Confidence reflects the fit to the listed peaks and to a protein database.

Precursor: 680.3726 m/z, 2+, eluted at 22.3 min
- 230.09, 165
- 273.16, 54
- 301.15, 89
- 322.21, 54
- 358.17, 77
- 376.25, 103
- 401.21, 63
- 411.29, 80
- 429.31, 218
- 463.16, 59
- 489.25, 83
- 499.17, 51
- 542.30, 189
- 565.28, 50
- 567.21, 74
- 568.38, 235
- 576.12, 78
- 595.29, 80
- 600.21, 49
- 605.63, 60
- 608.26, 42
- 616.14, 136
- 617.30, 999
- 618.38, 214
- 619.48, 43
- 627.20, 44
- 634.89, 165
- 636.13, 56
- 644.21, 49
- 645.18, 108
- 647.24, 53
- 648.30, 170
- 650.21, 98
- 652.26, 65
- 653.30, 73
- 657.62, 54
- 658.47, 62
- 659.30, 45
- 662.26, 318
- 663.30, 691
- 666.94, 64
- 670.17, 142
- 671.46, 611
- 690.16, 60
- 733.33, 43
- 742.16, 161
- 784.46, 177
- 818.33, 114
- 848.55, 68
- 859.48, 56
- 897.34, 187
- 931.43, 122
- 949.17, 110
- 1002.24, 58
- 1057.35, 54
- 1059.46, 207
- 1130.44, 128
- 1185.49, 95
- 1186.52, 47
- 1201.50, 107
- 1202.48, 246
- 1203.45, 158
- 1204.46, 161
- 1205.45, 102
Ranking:
- (tmt)-AGAIQNLC(cam)AGR	0.99
Modified residues: a TMT 6/10/11-plex tag on the N-terminus and carbamidomethylation on C8
Molecular formula: C53[13C]4H99N18[15N]O17S
Calculated monoisotopic mass: 1358.7292 Da
Share of listed intensity explained: 31%
From protein: Catenin delta-1 (CTNND1, O60716)
Protein's organism: Homo sapiens
Observed mass: 1358.731 Da
Cleavage: one end was not made by the enzyme
Annotation: 463.16 is y4+, 576.12 is y5+, 690.16 is y6+, 818.33 is y7+, 931.43 is y8+, 1059.46 is y10+, 301.15 is b1+, 358.17 is b2+, 429.31 is b3+, 542.30 is b4+, 784.46 is b6+, 897.34 is b7+, 1185.49 is b10+, 411.29 is b3-H2O+, 652.26 is b5-H2O+, 653.30 is b5-NH3+, 273.16 is a1+, 401.21 is a3+, 671.46 is precursor-H2O++, 1186.52 is b10+ M+1

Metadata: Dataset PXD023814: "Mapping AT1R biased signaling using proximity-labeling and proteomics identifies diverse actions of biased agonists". The sample analysed here came from Homo sapiens. Conditions of this sample: material: cells (streptavidin-enriched proximity-labeled proteins); genotype: doxycycline-inducible AT1R-APEX overexpression; extract: biotin-streptavidin enrichment; method: TMT multiplexed labeling, Orbitrap. The protein sample was treated with trypsin for digestion. Precursors were fragmented using CID. Low-resolution MS/MS; allow 0.5 m/z on fragment masses.